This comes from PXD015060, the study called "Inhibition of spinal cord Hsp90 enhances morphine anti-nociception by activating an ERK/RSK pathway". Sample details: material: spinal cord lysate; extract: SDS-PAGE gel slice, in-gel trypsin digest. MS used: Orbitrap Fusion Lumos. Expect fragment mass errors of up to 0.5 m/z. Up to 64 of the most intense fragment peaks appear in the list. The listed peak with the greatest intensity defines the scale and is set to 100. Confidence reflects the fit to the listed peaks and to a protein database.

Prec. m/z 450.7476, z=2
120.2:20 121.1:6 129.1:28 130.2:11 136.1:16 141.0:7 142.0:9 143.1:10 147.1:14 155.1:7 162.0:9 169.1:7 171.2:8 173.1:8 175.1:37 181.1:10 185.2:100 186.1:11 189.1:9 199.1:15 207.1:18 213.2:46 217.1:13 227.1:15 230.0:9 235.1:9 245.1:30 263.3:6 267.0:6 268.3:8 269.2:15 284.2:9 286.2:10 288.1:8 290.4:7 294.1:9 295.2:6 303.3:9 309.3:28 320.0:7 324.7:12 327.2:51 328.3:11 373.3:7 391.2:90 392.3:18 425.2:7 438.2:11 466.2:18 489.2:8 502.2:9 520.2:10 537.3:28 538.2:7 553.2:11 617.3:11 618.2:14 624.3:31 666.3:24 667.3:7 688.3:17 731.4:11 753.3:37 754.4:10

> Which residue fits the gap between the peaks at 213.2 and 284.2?
They sit 71.0 apart, and that matches alanine (A) (residue mass 71.0).

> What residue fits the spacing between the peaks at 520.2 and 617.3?
Peak-to-peak difference 97.1; matches proline (P), residue mass 97.1.

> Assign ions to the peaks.
m/z 147.1: y1+ +K
m/z 294.1: y2+ +M[+15.9949]
m/z 391.2: y3+ +P
m/z 520.2: y4+ +E
m/z 617.3: y5+ +P
m/z 309.3: y5++
m/z 688.3: y6+ +A
m/z 213.2: b2+ +LV
m/z 284.2: b3+ +A
m/z 129.1: y1-H2O+
m/z 373.3: y3-H2O+
m/z 185.2: a2+
m/z 392.3: y3+ M+1

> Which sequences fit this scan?
LVAPEPM[+15.9949]K [99%]

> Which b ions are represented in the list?
b2 and b3.

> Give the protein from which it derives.
N-terminal EF-hand calcium-binding protein 2 (Necab2, Q91ZP9), residues 230 to 237.

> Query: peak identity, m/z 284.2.
m/z 284.2 is b3+: the first 3 residues (LVA), charge 1+.

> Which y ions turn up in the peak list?
y1, y2, y3, y4, y5 and y6.